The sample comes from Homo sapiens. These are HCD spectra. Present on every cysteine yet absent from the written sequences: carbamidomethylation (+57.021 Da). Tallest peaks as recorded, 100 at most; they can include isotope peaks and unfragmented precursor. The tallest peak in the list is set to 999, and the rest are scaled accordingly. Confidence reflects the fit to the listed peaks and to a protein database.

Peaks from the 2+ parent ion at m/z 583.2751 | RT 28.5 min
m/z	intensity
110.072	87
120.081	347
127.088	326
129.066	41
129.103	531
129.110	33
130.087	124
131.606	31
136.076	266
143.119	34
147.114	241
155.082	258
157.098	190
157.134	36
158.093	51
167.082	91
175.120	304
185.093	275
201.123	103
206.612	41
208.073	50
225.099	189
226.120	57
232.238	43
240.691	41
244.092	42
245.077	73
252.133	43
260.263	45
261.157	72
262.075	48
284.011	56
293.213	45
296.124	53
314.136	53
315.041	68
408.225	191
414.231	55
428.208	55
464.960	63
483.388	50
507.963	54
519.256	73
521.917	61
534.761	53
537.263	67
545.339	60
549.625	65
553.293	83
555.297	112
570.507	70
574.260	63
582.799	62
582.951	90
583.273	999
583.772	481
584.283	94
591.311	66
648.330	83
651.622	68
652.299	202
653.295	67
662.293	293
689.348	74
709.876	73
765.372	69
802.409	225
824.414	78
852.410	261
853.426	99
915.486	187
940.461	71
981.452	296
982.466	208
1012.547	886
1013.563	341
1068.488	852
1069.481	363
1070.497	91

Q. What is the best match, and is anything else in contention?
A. PSESIDEFNK
Match probability: 99%

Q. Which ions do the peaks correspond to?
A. 120.08 Imm-F, 129.10 y1-H2O, 130.09 y1-NH3, 147.11 y1, 157.10 a2, 167.08 b2-H2O, 185.09 b2, 261.16 y2, 296.12 b3-H2O, 314.14 b3, 408.23 y3, 519.26 y4-H2O, 537.26 y4, 583.27 parent²⁺, 583.77 parent²⁺ 13C, 652.30 y5, 765.37 y6, 852.41 y7, 981.45 y8, 1068.49 y9

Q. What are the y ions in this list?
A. y1, y2, y3, y4, y5, y6, y7, y8 and y9.

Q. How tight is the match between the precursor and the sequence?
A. Taking 583.2722 as the calculated m/z, the error equals +4.9 ppm.

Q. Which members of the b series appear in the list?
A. b2 and b3.

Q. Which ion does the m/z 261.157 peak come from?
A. The peak at m/z 261.157 is assigned to y2, which represents the last 2 residues (NK), charge 1+.